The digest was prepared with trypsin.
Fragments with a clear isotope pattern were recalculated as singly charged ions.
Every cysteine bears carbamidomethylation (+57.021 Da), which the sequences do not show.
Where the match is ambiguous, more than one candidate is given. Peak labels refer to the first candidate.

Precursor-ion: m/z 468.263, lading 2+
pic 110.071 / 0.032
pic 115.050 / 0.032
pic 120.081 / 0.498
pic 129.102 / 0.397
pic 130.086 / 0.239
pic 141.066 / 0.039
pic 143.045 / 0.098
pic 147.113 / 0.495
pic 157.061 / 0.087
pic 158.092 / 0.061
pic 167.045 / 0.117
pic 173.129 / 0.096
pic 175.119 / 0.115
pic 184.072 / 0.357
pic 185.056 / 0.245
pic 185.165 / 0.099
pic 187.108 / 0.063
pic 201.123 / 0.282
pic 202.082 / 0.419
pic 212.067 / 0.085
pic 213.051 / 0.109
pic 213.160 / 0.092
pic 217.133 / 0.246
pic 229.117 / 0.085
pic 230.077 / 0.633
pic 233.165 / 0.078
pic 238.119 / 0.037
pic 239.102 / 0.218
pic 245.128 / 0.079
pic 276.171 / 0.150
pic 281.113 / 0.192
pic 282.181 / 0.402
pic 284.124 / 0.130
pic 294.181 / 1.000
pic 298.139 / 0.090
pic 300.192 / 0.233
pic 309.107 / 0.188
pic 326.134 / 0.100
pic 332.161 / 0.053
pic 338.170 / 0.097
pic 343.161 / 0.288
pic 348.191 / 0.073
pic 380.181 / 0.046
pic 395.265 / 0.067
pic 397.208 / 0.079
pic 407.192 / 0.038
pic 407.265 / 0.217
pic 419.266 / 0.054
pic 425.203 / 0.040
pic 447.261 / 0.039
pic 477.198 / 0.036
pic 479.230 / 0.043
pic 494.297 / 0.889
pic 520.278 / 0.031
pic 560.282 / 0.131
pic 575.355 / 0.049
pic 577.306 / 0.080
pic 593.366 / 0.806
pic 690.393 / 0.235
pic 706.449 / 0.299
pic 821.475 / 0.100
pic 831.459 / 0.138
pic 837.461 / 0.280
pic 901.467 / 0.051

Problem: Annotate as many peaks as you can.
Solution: imm(F) 120.081 | y1-H2O 129.102 | y1-NH3 130.086 | y1 147.113 | int(SL-CO) 173.129 | int(LV-CO) 185.165 | int(VS) 187.108 | int(SL) 201.123 | a2 202.082 | b2-H2O 212.067 | b2-NH3 213.051 | int(LV) 213.160 | int(DL) 229.117 | b2 230.077 | y2-H2O 276.171 | int(LVS-H2O) 282.181 | y2 294.181 | int(LVS) 300.192 | b3-NH3 326.134 | b3 343.161 | int(SLF) 348.191 | y3 407.265 | b4-NH3 425.203 | int(VSLF) 447.261 | y4 494.297 | y5-H2O 575.355 | y5 593.366 | y6 706.449 | y7 821.475

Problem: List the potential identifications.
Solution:
#1 NDLVSLFK 99%

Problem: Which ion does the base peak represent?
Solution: m/z 294.181 represents y2, namely the last 2 residues (FK), charge 1+.